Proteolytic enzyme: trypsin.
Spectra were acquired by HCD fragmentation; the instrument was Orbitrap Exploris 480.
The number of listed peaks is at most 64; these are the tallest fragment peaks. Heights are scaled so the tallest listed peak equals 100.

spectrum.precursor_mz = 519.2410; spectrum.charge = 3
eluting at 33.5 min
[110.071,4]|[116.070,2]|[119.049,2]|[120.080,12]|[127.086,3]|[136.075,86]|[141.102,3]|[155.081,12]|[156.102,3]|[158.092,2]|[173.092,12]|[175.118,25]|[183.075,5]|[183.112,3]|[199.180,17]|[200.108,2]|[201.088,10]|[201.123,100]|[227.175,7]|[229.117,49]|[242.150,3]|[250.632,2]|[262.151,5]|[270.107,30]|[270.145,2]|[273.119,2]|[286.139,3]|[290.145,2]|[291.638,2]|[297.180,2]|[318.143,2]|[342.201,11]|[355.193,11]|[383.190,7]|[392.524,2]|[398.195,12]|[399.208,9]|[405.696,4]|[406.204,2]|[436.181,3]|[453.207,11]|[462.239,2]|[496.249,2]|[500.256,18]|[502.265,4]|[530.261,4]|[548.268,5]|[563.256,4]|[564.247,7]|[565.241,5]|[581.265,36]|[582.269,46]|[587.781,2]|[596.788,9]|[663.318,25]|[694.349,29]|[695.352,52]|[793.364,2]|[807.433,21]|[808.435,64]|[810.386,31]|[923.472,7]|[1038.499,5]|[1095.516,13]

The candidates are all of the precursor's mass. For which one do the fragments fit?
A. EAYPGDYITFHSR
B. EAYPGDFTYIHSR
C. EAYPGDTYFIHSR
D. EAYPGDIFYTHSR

Answer: D, EAYPGDIFYTHSR.

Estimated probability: 99%
Fragment annotation:
m/z 110.07: imm. H
m/z 120.08: imm. F
m/z 136.08: imm. Y
m/z 158.09: y1-NH3
m/z 173.09: a2
m/z 175.12: y1
m/z 183.08: b2-H2O
m/z 200.11: y3++
m/z 201.09: b2
m/z 250.63: y4++
m/z 262.15: y2
m/z 270.11: internal-PGD
m/z 286.14: internal-GDI
m/z 318.14: internal-YPG
m/z 383.19: internal-PGDI
m/z 398.20: y10+++
m/z 399.21: y3
m/z 405.70: y6++
m/z 462.24: y7++
m/z 500.26: y4
m/z 530.26: internal-PGDIF
m/z 548.27: y9++
m/z 587.78: y10-H2O++
m/z 596.79: y10++
m/z 663.32: y5
m/z 793.36: y6-NH3
m/z 810.39: y6
m/z 923.47: y7
m/z 1038.50: y8
m/z 1095.52: y9
Looks chimeric with: DILIQYDR (2+), giving b2 229.12, y2 290.15, b3 342.20, y3 453.21, y4 581.27, y5 694.35, y6 807.43